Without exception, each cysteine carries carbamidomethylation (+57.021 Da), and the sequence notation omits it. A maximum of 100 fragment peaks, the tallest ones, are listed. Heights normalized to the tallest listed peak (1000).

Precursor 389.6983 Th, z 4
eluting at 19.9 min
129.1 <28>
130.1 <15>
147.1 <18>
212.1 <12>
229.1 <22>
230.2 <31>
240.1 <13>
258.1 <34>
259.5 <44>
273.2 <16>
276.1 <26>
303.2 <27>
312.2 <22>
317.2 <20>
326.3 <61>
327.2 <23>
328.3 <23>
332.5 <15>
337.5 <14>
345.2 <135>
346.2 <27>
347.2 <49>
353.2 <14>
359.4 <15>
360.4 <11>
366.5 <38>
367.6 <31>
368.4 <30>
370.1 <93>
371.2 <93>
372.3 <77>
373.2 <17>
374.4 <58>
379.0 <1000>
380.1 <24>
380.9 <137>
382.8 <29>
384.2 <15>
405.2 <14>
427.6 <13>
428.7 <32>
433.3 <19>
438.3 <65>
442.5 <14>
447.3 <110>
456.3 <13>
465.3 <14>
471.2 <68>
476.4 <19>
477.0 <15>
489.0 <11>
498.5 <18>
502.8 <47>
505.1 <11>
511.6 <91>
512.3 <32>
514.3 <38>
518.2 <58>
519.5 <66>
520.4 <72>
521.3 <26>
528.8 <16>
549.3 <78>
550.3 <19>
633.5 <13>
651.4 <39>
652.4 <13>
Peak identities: [(371.2, "b3-NH3+"), (370.1, "b3-H2O+"), (518.2, "y4+"), (276.1, "y2+")]
Plausible peptides:
- (carb)-TKDERVEHLEEK: 0.60
- TK(carb)DERVEHLEEK: 0.10
Measured neutral mass: 1554.764 Da

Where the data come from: Material from Bacillus subtilis subsp. subtilis str. 168 was analysed. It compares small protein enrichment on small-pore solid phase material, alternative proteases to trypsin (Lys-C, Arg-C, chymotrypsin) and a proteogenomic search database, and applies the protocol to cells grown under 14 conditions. Experimental condition: strain: 168 trp+; material: cells; extract: Lys-C digest; method: LTQ Orbitrap Elite, CID. Cleavage enzyme: trypsin. Method used for fragmentation: CID. The fragment scans are low resolution (about ±0.5 m/z).